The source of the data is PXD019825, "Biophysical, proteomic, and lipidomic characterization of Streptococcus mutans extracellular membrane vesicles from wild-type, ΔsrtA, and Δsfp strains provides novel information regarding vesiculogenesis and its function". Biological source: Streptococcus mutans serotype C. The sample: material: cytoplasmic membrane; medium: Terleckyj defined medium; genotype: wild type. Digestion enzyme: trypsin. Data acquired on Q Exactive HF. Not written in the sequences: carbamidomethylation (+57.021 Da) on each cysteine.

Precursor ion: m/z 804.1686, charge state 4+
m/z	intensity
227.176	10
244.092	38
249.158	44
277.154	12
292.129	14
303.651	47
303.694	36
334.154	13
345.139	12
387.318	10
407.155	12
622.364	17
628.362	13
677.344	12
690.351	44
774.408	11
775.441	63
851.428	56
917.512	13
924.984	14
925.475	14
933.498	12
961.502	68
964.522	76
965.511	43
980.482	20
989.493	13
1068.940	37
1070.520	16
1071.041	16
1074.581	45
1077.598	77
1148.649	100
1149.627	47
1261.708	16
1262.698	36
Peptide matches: {"SAIKEVFWIYQDQTNELAILNDKYGVR": "90%"}
Formula: C147H225N37O44
Precursor error: -1.7 ppm
Backbone bonds with an ion: 11 of 26
Protein: Thymidylate synthase (thyA, Q8DUI4)
Location: 66-92
Organism: Streptococcus mutans
Measured neutral mass: 3212.645 Da
Matched peaks:
227.176	10	int(IL)
244.092	38	int(QD)
249.158	44	int(IY-CO)
277.154	12	int(IY)
292.129	14	int(YQ)
303.651	47	none
303.694	36	none
334.154	13	int(FW)
345.139	12	int(DQT)
387.318	10	none
407.155	12	int(YQD)
622.364	17	y5
628.362	13	b6
677.344	12	none
690.351	44	none
774.408	11	none
775.441	63	b7
851.428	56	y7
917.512	13	none
924.984	14	y16^2+
925.475	14	none
933.498	12	none
961.502	68	b8
964.522	76	y8
965.511	43	none
980.482	20	y17-NH3^2+
989.493	13	none
1068.940	37	none
1070.520	16	y18^2+
1071.041	16	none
1074.581	45	b9
1077.598	77	y9
1148.649	100	y10
1149.627	47	none
1261.708	16	y11
1262.698	36	none